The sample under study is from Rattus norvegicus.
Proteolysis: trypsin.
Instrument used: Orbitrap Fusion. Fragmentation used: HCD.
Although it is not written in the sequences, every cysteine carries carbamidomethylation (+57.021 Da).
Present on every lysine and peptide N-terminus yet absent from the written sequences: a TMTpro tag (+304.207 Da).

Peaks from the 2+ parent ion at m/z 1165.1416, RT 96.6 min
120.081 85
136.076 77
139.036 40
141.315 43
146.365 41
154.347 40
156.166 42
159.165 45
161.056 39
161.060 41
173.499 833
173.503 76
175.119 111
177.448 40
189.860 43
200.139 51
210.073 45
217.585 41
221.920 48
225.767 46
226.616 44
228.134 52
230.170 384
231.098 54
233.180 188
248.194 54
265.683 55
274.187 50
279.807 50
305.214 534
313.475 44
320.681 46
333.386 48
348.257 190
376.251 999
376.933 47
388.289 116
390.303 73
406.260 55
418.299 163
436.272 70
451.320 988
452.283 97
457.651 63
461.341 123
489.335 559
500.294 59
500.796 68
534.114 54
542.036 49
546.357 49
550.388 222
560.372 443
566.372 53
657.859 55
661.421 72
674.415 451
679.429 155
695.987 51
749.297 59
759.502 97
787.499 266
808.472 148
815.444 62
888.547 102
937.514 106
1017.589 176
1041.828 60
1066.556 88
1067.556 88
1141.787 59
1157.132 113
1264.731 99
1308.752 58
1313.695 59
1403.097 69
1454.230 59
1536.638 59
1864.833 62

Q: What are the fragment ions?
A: 451.320 y1 | 550.388 y2 | 679.429 y3 | 808.472 y4 | 937.514 y5 | 1066.556 y6 | 376.251 b1 | 489.335 b2 | 560.372 b3 | 674.415 b4 | 787.499 b5 | 888.547 b6 | 1017.589 b7 | 661.421 y3-H2O | 348.257 a1 | 461.341 a2 | 759.502 a5 | 200.139 internal NL-CO | 228.134 internal NL | 231.098 internal TE | 120.081 immonium F | 305.214 cleaved tag | 1067.556 y6 M+1

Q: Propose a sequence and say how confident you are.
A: ALANLTEFVEEEEVK, secure, 99%

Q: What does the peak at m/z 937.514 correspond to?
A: The peak at m/z 937.514 comes from y5, that is, the last 5 residues (EEEVK), charge 1+.

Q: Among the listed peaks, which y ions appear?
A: y1, y2, y3, y4, y5 and y6.

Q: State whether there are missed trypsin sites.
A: Zero missed sites.

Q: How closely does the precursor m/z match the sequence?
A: The calculated m/z comes out at 1165.1428, for an error of -1.0 ppm.